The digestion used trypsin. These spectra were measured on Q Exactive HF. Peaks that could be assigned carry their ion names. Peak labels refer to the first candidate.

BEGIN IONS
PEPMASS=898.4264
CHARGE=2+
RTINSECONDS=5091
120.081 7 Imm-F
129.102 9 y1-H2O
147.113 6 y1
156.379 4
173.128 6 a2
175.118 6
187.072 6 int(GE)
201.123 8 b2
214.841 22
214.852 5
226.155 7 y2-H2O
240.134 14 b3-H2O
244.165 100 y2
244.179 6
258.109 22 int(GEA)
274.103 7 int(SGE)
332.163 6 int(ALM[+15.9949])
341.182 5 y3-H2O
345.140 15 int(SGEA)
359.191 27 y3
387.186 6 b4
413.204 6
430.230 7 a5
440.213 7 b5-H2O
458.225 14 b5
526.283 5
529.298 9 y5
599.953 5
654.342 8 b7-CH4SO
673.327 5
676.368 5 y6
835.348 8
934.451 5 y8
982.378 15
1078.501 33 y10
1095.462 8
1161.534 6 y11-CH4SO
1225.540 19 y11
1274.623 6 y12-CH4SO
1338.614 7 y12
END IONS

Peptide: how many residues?
Peptide length = 17 residues.

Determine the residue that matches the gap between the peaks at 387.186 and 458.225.
The gap comes to 71.039. The residue that fits is alanine (A), residue mass 71.037.

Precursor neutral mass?
From (m/z − 1.00728) × 2 we get 1794.838 Da.

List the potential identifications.
1. LSGEALM[+15.9949]GSEEFGIDPK, 99%

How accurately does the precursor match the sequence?
Calc. m/z 898.4246, error +2.0 ppm.